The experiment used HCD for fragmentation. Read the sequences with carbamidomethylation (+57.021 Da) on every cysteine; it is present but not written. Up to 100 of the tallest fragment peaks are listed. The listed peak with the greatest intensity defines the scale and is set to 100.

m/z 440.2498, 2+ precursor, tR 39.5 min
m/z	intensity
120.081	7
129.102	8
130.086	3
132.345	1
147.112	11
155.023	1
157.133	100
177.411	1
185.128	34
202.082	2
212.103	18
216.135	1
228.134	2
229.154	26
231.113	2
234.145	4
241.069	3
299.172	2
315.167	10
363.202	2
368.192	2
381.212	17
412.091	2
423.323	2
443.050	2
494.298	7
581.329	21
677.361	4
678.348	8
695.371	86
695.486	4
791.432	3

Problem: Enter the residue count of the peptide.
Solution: Residues: 8.

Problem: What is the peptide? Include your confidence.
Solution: ALNSIFSK
Probability correct: 99%

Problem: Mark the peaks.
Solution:
immonium F 120.08
y(1)-H2O 129.10
y(1)-NH3 130.09
y(1) 147.11
a(2) 157.13
b(2) 185.13
internal NS 202.08
y(2)-H2O 216.14
internal LN 228.13
y(2) 234.15
b(3) 299.17
internal LNS 315.17
y(3)-H2O 363.20
b(4)-H2O 368.19
y(3) 381.21
y(4) 494.30
y(5) 581.33
y(6)-H2O 677.36
y(6)-NH3 678.35
y(6) 695.37
y(7)-NH3 791.43

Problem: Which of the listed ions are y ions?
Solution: y1, y2, y3, y4, y5 and y6.

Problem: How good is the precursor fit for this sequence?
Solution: The theoretical value, m/z 440.2504, yields a relative error of -1.3 ppm.

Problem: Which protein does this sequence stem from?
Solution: Urea transporter 2 (SLC14A2, Q15849), residues 223 to 230.

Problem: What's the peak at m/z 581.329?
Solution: That's y(5) at m/z 581.329, in other words the last 5 residues (SIFSK), charge 1+.